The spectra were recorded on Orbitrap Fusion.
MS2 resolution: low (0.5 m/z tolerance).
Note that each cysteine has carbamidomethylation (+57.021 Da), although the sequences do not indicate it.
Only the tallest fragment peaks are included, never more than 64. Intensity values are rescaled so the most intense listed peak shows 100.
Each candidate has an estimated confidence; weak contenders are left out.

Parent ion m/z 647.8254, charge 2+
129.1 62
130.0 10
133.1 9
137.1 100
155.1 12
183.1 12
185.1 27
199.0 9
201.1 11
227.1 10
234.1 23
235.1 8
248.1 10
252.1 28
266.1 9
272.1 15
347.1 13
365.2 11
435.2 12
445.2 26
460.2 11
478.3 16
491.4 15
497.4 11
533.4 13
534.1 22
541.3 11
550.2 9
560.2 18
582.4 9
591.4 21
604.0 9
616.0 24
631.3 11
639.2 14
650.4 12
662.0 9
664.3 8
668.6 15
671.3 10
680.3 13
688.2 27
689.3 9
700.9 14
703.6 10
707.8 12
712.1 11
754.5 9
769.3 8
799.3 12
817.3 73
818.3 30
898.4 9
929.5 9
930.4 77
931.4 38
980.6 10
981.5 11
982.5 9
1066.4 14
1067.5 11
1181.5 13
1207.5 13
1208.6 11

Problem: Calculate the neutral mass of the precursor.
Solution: Evaluating 2 × (m/z − 1.00728) gives 1293.636 Da.

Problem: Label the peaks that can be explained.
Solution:
* 185.1 = y1 +R(+10)
* 445.2 = y3 +ME
* 560.2 = y4 +D
* 688.2 = y5 +Q
* 817.3 = y6 +E
* 930.4 = y7 +L
* 1066.4 = y8 +K(+8)
* 1181.5 = y9 +D
* 591.4 = y9^2
* 365.2 = b3 +IDK(+8)
* 478.3 = b4 +L
* 981.5 = b8
* 491.4 = b8^2
* 799.3 = y6-H2O
* 347.1 = b3-H2O
* 460.2 = b4-H2O
* 201.1 = a2
* 689.3 = y5 M+1
* 818.3 = y6 M+1
* 931.4 = y7 M+1
* 1067.5 = y8 M+1

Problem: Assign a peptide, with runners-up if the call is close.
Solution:
1. IDK(+8)LEQDMER(+10) | secure